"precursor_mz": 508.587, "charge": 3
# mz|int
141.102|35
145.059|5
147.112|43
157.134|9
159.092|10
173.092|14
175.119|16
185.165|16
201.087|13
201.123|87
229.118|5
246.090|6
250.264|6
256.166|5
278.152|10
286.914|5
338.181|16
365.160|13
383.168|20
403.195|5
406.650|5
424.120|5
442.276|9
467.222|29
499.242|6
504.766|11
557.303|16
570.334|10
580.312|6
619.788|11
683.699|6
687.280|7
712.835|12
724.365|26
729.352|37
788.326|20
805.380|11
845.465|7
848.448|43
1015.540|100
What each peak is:
175.119 → y1 +R
338.181 → y2 +Y
467.222 → y3 +E
580.312 → y4 +I
724.365 → y6 +GS
442.276 → b4
557.303 → b5 +D
729.352 → b7 +DG
Proposed sequence: RVSVDDGAGSIEYR
Est. probability: 99%
Other contenders: none
PTMs: none | Formula: C63H102N20O24 | Cleavages seen: 8 of 13 | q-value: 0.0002 | From protein: rRNA 2'-O-methyltransferase fibrillarin (fib-1, Q22053) | Residues: 153-166 | Protein's organism: Caenorhabditis elegans | Observed mass: 1522.739 Da

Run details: The sample was taken from Caenorhabditis elegans. Experimental condition: material: whole worm lysate, RNA bait pulldown; time: gravid adult; medium: NGM plates with E. coli HB101. The peptides come from proteins digested with trypsin. The data come from Q Exactive. These are deconvoluted peaks, so an ion of higher charge, the precursor included, can appear at its 1+ m/z.